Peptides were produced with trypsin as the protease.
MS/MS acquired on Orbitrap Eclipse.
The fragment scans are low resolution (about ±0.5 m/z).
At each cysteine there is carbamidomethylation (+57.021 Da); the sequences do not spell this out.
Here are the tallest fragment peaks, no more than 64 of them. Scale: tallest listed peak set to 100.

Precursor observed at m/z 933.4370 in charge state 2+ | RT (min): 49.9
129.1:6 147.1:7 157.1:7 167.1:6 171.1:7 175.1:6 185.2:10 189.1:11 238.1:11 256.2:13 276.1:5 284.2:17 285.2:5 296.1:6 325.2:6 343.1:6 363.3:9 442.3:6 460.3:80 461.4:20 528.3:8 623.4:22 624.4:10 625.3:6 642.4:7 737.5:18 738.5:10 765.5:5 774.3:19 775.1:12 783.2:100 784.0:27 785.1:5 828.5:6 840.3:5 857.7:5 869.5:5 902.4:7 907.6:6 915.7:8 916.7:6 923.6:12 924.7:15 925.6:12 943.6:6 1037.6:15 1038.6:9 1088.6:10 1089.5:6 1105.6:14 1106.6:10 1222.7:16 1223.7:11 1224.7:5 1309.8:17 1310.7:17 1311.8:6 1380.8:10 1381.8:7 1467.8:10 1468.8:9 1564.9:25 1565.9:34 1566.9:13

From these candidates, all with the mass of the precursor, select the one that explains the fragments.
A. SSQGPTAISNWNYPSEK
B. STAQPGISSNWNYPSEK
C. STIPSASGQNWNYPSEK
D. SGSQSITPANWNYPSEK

C
Number of matched b and y ions: 10 for A, 11 for B, 16 for C and 9 for D.

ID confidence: 0.99
Marked peaks: y(1)+ (147.1), y(3)+ (363.3), y(4)+ (460.3), y(5)+ (623.4), y(6)+ (737.5), y(7)+ (923.6), y(8)+ (1037.6), y(10)+ (1222.7), y(11)+ (1309.8), y(12)+ (1380.8), y(13)+ (1467.8), y(14)+ (1564.9), y(14)++ (783.2), b(2)+ (189.1), b(10)+ (943.6), y(1)-H2O+ (129.1), y(4)-H2O+ (442.3), b(2)-H2O+ (171.1), b(3)-H2O+ (284.2), a(10)+ (915.7), prec-H2O++ (924.7), y(4)+ 13C (461.4), y(5)+ 13C (624.4), y(6)+ 13C (738.5), y(8)+ 13C (1038.6), y(10)+ 13C (1223.7), y(11)+ 13C (1310.7), y(12)+ 13C (1381.8), y(13)+ 13C (1468.8)